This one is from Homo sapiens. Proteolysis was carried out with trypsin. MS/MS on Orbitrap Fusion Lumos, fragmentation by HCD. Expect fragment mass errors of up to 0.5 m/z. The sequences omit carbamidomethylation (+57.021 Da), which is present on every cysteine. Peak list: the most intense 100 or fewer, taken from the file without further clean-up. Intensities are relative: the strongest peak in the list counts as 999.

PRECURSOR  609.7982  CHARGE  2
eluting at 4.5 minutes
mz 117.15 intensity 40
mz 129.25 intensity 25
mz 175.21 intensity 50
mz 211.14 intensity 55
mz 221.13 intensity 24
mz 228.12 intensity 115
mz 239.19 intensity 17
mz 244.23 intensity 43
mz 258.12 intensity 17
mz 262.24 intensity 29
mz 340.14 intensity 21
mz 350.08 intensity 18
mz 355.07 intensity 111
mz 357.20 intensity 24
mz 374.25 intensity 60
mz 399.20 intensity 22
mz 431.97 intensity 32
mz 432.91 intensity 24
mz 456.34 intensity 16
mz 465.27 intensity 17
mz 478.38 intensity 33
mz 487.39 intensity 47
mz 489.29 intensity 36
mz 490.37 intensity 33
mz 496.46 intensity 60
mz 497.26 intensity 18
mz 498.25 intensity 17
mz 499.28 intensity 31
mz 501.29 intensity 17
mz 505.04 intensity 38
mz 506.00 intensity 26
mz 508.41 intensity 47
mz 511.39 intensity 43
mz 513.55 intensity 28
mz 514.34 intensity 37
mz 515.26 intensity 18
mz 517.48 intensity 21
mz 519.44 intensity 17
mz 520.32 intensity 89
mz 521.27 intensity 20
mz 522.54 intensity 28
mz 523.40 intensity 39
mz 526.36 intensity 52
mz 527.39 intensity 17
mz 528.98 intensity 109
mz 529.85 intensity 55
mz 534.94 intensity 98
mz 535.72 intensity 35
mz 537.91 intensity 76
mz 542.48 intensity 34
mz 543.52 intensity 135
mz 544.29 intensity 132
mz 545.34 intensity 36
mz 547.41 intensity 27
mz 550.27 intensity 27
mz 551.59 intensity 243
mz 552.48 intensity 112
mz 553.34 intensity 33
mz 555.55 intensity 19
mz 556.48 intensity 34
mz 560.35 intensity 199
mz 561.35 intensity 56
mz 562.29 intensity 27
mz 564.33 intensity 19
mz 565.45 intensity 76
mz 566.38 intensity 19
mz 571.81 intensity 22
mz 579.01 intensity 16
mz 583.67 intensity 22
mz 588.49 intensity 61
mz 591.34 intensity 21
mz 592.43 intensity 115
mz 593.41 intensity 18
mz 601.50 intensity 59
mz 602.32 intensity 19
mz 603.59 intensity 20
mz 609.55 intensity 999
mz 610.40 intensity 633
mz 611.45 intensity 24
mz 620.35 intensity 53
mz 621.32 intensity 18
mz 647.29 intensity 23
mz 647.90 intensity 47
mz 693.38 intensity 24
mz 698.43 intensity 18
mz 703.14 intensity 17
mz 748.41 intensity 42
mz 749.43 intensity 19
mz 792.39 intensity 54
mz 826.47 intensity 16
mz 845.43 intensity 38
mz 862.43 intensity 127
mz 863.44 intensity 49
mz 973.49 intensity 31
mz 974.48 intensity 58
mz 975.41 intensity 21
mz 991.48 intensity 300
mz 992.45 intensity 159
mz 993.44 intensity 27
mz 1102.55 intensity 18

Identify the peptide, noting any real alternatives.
{"VQENQMDKAR": "very high"}

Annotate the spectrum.
175.21 y1, 211.14 b2-NH3, 228.12 b2, 340.14 b3-NH3, 357.20 b3, 374.25 y3, 431.97 y7²⁺, 489.29 y4, 496.46 y8²⁺, 560.35 y9²⁺, 620.35 y5, 621.32 y5 iso1, 748.41 y6, 749.43 y6 iso1, 845.43 b7, 862.43 y7, 863.44 y7 iso1, 973.49 b8, 974.48 y8-NH3, 975.41 y8-NH3 iso1, 991.48 y8, 992.45 y8 iso1, 1102.55 y9-NH3

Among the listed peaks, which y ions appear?
y1, y3, y4, y5, y6, y7, y8 and y9.